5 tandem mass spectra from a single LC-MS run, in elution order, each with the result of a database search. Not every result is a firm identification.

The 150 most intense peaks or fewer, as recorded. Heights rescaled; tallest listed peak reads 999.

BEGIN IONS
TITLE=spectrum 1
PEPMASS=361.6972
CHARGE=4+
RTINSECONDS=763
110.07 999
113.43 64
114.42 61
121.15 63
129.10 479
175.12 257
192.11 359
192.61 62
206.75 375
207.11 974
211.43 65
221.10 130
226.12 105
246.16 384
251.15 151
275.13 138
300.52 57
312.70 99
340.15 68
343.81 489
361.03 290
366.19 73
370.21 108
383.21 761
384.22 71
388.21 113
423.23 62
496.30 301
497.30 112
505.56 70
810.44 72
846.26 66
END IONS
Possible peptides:
#1 LHHM[Oxidation]VADKIHAR (confident, 99%)
Mods: oxidation on M4
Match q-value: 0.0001
Source protein: DNA-directed RNA polymerase subunit beta (PF1564, Q8U0M3)
Organism: Pyrococcus furiosus
Measured neutral mass: 1442.760 Da
Ion assignments:
110.07	H immonium
383.21	y3
246.16	y2
192.11	y3^2+
496.30	y4
175.12	y1
251.15	b2
275.13	int(HH)
388.21	b3
370.21	y6^2+
312.70	y5^2+
366.19	y3-NH3
810.44	y7
384.22	y3 iso1
192.61	y3^2+ iso1

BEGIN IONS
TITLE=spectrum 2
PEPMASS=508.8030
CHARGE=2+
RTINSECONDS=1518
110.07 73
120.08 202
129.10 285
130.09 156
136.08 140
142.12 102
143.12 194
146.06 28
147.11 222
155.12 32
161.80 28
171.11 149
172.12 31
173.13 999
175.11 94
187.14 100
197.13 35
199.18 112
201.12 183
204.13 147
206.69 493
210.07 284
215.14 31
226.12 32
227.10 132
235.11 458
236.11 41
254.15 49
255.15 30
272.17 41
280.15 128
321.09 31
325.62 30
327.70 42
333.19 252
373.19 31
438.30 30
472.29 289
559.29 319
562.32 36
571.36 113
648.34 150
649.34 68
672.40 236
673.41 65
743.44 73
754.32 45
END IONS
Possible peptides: unassigned
Measured neutral mass: 1015.591 Da

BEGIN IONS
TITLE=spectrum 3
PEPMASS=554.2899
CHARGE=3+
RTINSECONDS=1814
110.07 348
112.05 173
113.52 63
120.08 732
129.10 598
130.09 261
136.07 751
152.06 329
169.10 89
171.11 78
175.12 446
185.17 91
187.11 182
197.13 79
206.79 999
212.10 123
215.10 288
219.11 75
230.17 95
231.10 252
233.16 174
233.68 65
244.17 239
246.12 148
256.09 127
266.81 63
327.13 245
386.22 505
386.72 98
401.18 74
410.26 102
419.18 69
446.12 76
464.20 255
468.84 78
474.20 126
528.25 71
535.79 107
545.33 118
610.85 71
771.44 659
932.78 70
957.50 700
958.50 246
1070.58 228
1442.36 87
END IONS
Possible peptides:
#1 VDGTAFIGEPEEKLR (probable, 90%)
Mods: none
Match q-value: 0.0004
Source protein: DNA-directed RNA polymerase subunit beta (PF1564, Q8U0M3)
Organism: Pyrococcus furiosus
Measured neutral mass: 1659.848 Da
Ion assignments:
120.08	F immonium
957.50	y8
771.44	y6
386.22	y6^2+
175.12	y1
215.10	b2
958.50	y8 iso1
1070.58	y9
187.11	a2
545.33	y4
535.79	y9^2+
386.72	y6^2+ iso1

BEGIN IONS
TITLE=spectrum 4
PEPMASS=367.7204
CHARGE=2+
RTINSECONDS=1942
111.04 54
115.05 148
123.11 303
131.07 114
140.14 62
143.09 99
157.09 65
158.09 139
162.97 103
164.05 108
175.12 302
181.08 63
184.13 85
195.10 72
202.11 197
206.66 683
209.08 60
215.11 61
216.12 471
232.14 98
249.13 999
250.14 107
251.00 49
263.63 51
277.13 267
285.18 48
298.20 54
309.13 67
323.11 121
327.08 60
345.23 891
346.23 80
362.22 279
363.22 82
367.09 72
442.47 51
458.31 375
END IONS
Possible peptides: unassigned
Measured neutral mass: 733.426 Da

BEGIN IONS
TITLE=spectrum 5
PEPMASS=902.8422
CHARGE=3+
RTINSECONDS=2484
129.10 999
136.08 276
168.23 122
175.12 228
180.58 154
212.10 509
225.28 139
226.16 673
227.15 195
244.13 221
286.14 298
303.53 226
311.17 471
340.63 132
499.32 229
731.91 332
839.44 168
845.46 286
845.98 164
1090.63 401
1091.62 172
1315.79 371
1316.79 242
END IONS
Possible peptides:
#1 KDGILYVDIPNVPKPVKFVYVM[Oxidation]R (possible, 60%)
Measured neutral mass: 2705.505 Da
Ion assignments:
1315.79	y11-CH4SO
845.46	y14^2+
136.08	Y immonium
1316.79	y11-CH4SO iso1
175.12	y1
244.13	b2

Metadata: Organism(s): Pyrococcus furiosus. Structure-function study of archaeal RNA polymerase and Spt4/5 in Pyrococcus furiosus. Affinity purification-mass spectrometry compared His-tagged RNA polymerase (rpoD-tagged strain) pulldowns with a His-tag-only control strain to identify interacting proteins, four replicates each. The sample: material: His-tag affinity eluate from cell lysate; genotype: His-tagged rpoD (RNA polymerase subunit D); treatment: pulldown bait: His-tagged RNA polymerase; time: 12 hours growth; medium: half-strength SME with yeast extract, peptone, pyruvate; setting: 95 °C, anaerobic. Enzymatic digestion was performed using trypsin. These spectra were measured on Q Exactive HF.